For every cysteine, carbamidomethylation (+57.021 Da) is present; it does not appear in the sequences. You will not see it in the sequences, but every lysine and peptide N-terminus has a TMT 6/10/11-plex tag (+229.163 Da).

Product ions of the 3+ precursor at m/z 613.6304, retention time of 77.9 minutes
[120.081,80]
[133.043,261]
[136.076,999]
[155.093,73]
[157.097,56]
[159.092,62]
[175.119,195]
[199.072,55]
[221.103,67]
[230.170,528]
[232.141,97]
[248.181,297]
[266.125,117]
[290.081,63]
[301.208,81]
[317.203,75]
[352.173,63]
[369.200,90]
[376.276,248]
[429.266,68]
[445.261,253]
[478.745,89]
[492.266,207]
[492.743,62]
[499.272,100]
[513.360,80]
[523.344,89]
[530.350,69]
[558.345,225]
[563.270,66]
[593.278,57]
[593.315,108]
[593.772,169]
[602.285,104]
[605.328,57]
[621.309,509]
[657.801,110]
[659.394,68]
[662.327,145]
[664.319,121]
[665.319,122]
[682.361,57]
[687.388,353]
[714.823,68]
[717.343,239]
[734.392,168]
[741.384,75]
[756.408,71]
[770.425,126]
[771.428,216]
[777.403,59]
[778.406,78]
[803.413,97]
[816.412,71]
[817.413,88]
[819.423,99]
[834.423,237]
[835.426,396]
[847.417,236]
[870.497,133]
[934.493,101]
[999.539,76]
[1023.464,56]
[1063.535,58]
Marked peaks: 175.119 is y1, 232.141 is y2, 369.200 is y3, 717.343 is y6, 816.412 is y7, 492.266 is b2, 621.309 is b3, 734.392 is b4, 1023.464 is b6, 352.173 is y3-NH3, 593.315 is a3, 120.081 is imm F, 133.043 is imm C(cam), 136.076 is imm Y, 230.170 is intact tag
Rank 1: FDEICEVGYQHGR
ID confidence: high, 99%
PTMs: only the fixed ones
Monoisotopic mass: 1837.8620 Da
Backbone bonds with an ion: 8 of 12
Protein's organism: Mus musculus
Measured neutral mass: 1837.869 Da

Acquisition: Sample from Mus musculus. The sample: material: spinal cord, Triton X-100 insoluble fraction; extract: 0.5% Triton X-100 insoluble fraction. The peptides result from digestion with trypsin. Tandem mass spectra were obtained on Orbitrap Fusion Lumos.